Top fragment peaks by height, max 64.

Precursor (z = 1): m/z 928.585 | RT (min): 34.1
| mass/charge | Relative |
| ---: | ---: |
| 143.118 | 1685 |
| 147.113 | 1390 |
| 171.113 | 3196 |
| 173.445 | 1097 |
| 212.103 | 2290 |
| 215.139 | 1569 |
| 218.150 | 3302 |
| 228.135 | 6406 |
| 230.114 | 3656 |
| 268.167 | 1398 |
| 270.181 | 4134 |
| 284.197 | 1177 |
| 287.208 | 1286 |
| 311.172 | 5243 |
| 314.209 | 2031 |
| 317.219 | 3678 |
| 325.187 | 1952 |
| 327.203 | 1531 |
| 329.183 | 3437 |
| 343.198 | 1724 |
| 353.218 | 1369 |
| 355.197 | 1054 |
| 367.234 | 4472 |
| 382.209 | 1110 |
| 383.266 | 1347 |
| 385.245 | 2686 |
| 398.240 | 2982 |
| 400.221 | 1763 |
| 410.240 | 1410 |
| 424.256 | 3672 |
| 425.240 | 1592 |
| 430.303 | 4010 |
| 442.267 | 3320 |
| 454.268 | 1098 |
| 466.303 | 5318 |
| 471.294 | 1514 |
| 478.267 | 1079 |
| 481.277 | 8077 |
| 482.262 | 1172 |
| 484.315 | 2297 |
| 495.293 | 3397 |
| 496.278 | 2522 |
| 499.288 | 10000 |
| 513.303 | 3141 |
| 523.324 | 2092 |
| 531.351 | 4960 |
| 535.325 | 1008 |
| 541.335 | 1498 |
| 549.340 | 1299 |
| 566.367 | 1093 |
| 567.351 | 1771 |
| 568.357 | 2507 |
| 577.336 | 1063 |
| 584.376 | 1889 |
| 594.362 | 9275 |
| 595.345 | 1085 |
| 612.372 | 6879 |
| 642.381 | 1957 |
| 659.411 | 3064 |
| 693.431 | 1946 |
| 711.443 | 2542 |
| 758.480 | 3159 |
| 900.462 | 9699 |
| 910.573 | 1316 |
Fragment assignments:
y1 +K 147.113
y2 +A 218.150
y3 +V 317.219
y4 +L 430.303
y5 +T 531.351
y6 +Q 659.411
y7 +V 758.480
b2 +AV 171.113
b3 +V 270.181
b4 +Q 398.240
b5 +T 499.288
b6 +L 612.372
b7 +V 711.443
y6-NH3 642.381
b5-H2O 481.277
b5-NH3 482.262
b6-H2O 594.362
b6-NH3 595.345
b7-H2O 693.431
a2 143.118
a5 471.294
a6 584.376
precursor-H2O 910.573
internal QT-H2O 212.103
internal TL 215.139
internal VQ 228.135
internal QT 230.114
internal LVA 284.197
internal VQT-H2O 311.172
internal TLV 314.209
internal QTL-H2O 325.187
internal VVQ 327.203
internal VQT 329.183
internal QTL 343.198
internal TLVA 385.245
internal VQTL 442.267
Sequence: AVVQTLVAK (0.99)
Chemical formula: C42H77N11O12
Calculated mass: 927.5753 Da
Matched intensity: 66%
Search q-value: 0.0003
From protein: Histone-lysine N-methyltransferase, H3 lysine-36 specific (NSD1, Q96L73)
Position in protein: 2427-2435
Observed mass: 927.578 Da

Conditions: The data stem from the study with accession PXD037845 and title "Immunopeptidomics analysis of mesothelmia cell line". Derived from Homo sapiens. No enzymatic digestion preceded the measurement of these peptides. The spectra were recorded on Orbitrap Fusion.